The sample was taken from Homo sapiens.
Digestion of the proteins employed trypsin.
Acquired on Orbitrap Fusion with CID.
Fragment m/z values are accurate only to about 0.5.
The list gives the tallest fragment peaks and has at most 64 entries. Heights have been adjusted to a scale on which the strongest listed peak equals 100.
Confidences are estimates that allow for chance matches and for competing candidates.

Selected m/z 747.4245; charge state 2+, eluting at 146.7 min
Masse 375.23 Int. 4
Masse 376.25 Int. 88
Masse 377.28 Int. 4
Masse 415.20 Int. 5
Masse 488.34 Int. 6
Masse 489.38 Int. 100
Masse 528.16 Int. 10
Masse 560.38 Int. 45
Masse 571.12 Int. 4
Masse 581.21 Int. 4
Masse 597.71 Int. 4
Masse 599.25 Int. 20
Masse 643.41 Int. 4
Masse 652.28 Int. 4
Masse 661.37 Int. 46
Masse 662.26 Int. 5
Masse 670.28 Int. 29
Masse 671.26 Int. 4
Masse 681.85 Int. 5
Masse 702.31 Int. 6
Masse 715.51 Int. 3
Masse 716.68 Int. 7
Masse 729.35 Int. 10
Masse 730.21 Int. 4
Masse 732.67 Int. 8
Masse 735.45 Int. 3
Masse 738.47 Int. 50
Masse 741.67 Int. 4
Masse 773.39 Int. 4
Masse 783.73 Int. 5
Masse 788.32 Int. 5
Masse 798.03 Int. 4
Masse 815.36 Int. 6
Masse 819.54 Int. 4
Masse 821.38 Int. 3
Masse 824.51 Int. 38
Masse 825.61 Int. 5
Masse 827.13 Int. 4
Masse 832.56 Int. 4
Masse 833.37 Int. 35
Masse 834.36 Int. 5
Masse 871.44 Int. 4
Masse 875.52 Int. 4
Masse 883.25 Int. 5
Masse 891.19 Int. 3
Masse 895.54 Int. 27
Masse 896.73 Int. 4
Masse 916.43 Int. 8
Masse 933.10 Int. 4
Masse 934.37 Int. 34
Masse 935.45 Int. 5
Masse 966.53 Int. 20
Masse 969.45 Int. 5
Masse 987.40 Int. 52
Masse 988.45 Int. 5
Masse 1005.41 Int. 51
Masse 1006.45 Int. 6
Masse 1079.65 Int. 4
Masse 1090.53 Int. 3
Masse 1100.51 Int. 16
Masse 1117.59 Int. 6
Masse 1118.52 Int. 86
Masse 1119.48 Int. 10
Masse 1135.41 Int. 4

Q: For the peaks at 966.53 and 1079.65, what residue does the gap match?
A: A residue mass of 113.08, that of leucine or isoleucine (L/I), matches the observed gap of 113.12.

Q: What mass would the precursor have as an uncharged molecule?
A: 1492.834 Da, which is the difference m/z − 1.00728 multiplied by 2.

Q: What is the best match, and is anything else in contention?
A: DLADLAAYTALK(tmt)
Match probability: 0.99

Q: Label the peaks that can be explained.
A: y1 at 376.25 | y1 13C at 377.28 | b4 at 415.20 | y2 at 489.38 | b5 at 528.16 | y3 at 560.38 | b6-H2O at 581.21 | b6 at 599.25 | y4-H2O at 643.41 | b7-H2O at 652.28 | y4 at 661.37 | y4 13C at 662.26 | b7 at 670.28 | b7 13C at 671.26 | p-H2O++ at 738.47 | b8-H2O at 815.36 | y5 at 824.51 | y5 13C at 825.61 | b8 at 833.37 | b8 13C at 834.36 | y6 at 895.54 | y6 13C at 896.73 | b9-H2O at 916.43 | b9 at 934.37 | b9 13C at 935.45 | y7 at 966.53 | b10-H2O at 987.40 | b10-H2O 13C at 988.45 | b10 at 1005.41 | b10 13C at 1006.45 | y8 at 1079.65 | a11 at 1090.53 | b11-H2O at 1100.51 | b11 at 1118.52 | b11 13C at 1119.48

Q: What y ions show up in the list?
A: y1, y2, y3, y4, y5, y6, y7 and y8.

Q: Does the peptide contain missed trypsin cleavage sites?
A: There are none.

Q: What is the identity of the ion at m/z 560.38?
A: The ion at m/z 560.38 is y3, corresponding to the last 3 residues (ALK), charge 1+.

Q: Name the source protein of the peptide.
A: Laminin subunit alpha-5 (LAMA5, O15230), residues 2752 to 2763.